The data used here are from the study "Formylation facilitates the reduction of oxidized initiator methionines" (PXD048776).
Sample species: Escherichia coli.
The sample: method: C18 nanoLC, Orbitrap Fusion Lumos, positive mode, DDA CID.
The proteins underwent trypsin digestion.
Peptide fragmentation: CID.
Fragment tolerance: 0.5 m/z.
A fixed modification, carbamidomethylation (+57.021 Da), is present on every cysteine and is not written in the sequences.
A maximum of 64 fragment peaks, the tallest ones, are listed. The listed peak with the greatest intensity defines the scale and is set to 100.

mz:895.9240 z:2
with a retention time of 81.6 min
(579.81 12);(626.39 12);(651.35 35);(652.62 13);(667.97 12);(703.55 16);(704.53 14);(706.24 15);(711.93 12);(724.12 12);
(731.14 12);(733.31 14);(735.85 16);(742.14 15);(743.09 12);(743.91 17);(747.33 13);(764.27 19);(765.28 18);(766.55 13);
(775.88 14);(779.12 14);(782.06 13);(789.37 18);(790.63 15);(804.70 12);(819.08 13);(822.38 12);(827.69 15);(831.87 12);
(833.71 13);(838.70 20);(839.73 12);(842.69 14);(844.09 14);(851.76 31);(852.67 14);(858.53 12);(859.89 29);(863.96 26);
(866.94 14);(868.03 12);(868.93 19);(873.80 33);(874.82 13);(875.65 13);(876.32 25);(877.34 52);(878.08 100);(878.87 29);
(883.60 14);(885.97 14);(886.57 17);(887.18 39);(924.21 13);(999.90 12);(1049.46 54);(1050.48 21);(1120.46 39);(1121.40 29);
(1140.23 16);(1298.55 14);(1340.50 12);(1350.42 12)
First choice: SM(+15.99)N(+0.98)TGYAGVQNPLFFK
Posterior probability: 95%
Close rivals: n/a
Molecular formula: C81H119N19O25S; Explained intensity: 26%; Bonds covered: 6 of 15; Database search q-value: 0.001; Protein match: NAD(P) transhydrogenase subunit beta (pntB, P0AB69); Order not shown by the fragments: S1-T4, G5-Y6, G8-Q10, P12-L13, F14-K16
Fragment matches:
* 1049.46 = y9
* 887.18 = parent-H2O++
* 1120.46 = y10
* 651.35 = y5
* 1121.40 = y10 M+1
* 876.32 = y7-NH3
* 1050.48 = y9 M+1
* 765.28 = y6
* 742.14 = b7
* 747.33 = y6-H2O
* 1350.42 = b13
* 1340.50 = y12
* 724.12 = b7-H2O